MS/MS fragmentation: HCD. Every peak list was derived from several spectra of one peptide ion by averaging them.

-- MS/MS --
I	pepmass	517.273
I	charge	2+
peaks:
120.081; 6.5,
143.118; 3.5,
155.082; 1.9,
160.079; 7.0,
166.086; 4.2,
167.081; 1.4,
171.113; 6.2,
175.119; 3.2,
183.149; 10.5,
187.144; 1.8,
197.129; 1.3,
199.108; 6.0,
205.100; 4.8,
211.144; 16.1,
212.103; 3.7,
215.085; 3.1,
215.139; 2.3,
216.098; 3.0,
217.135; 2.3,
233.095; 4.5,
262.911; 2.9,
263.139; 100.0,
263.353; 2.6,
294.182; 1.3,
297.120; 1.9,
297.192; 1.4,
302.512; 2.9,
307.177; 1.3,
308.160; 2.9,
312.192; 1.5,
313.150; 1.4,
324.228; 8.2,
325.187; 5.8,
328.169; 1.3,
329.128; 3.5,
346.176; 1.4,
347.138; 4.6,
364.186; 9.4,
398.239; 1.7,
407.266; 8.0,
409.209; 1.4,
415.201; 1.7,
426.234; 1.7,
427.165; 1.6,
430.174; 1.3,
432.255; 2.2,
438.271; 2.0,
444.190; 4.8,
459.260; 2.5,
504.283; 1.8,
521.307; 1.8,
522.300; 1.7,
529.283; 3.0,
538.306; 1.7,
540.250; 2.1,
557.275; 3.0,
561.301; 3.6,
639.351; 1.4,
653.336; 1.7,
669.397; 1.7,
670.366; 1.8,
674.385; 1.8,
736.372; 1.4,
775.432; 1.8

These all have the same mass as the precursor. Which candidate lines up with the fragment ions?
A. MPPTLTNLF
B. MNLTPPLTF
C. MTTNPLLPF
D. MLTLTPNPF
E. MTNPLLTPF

Answer E: MTNPLLTPF.

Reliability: 0.99
What each peak is:
mz,ion
263.139,y2
211.144,internal PL
183.149,internal PL-CO
364.186,y3
324.228,internal PLL
120.081,imm F
171.113,internal TP-CO
199.108,internal TP
325.187,internal NPL
444.190,b4
205.100,a2
347.138,b3
233.095,b2
166.086,y1
212.103,internal NP
329.128,b3-H2O
215.085,b2-H2O
529.283,a5
216.098,internal TN
557.275,b5
459.260,y4-H2O
215.139,internal LT
540.250,b5-NH3
438.271,internal NPLL
187.144,internal LT-CO
669.397,y6-H2O
653.336,b6-NH3
426.234,internal TNPL
427.165,b4-NH3
312.192,internal LTP
313.150,internal TNP
346.176,y3-H2O
294.182,internal LTP-H2O
197.129,internal LT-H2O